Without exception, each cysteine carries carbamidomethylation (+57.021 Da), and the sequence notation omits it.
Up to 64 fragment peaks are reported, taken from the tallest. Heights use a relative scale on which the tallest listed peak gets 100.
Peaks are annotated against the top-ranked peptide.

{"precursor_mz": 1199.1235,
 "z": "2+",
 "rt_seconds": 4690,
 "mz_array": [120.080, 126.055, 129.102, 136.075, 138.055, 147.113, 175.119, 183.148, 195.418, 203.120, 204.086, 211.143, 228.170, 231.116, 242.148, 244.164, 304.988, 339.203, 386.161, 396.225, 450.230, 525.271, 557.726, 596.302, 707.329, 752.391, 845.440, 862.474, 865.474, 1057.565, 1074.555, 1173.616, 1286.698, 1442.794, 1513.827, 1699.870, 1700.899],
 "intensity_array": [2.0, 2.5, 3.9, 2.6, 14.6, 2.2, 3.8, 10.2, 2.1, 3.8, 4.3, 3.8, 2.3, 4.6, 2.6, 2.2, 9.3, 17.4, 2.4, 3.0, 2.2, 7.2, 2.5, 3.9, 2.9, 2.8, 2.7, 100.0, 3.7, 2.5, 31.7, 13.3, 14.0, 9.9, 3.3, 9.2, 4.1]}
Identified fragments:
* 175.12 = y(1)
* 862.47 = y(8)
* 1074.56 = y(10)
* 1173.62 = y(11)
* 1286.70 = y(12)
* 1442.79 = y(14)
* 1513.83 = y(15)
* 1699.87 = y(17)
* 231.12 = b(2)
* 845.44 = y(8)-NH3
* 203.12 = a(2)
* 183.15 = PI-CO internal
* 211.14 = PI internal
* 242.15 = IQ internal
* 339.20 = PIQ internal
* 396.23 = PIQG internal
* 596.30 = PIQGEA internal
* 136.08 = immonium Y
Best match: MVEPIQGEAGVIVPDPGYLTGVR
How sure: fairly confident
Molecular formula: C107H173N27O33S
Precursor error: -3.6 ppm
Bond coverage: 9 of 22
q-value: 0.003
Source protein: Ornithine aminotransferase, mitochondrial (Oat, P29758)
Observed mass: 2396.232 Da
Cleavage: one end was not made by the enzyme

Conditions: The biological material was derived from Mus musculus. Lysis in urea/thiourea/SDS buffer, DTT reduction, IAM alkylation, trypsin digestion; high-pH reversed-phase fractionation into five fractions; Ultimate 3000 nanoLC with Q Exactive HF data-dependent MS/MS. Sample details: material: male germ cells; fraction: fraction 3. Peptides were produced with trypsin as the protease. Mass spectrometer: Q Exactive HF. Fragmentation method: HCD.